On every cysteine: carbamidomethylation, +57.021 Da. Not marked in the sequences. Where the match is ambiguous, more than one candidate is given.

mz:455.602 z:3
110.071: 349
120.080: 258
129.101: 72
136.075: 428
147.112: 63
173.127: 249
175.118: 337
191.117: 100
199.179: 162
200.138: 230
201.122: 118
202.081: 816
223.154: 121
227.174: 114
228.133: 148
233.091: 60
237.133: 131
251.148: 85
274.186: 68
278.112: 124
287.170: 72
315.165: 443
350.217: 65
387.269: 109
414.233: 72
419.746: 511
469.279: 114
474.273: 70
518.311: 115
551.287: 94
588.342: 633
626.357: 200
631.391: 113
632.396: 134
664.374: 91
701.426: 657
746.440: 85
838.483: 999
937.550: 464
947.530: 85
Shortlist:
* ISNIVHISNLVR, secure
Modifications: none
Calculated mass: 1363.7936 Da
Share of listed intensity explained: 77%
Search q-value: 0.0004
From protein: Apoptotic chromatin condensation inducer in the nucleus (ACIN1, Q9UKV3)
Location: 1010-1021
Neutral mass: 1363.784 Da
Peak assignments: 175.118 y1, 274.186 y2, 387.269 y3, 588.342 y5, 701.426 y6, 838.483 y7, 419.746 y7²⁺, 937.550 y8, 469.279 y8²⁺, 626.357 y11²⁺, 201.122 b2, 315.165 b3, 664.374 b6, 173.127 a2, 287.170 a3, 200.138 int NI-CO, 202.081 int SN, 223.154 int HI-CO, 228.133 int NI, 237.133 int VH, 251.148 int HI, 350.217 int IVH, 414.233 int SNIV, 110.071 immonium H

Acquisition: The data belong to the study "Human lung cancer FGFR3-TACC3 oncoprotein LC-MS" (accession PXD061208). The sample comes from Homo sapiens. Cleavage enzyme: trypsin. The spectra come from Orbitrap Exploris 480, and fragmentation was by HCD.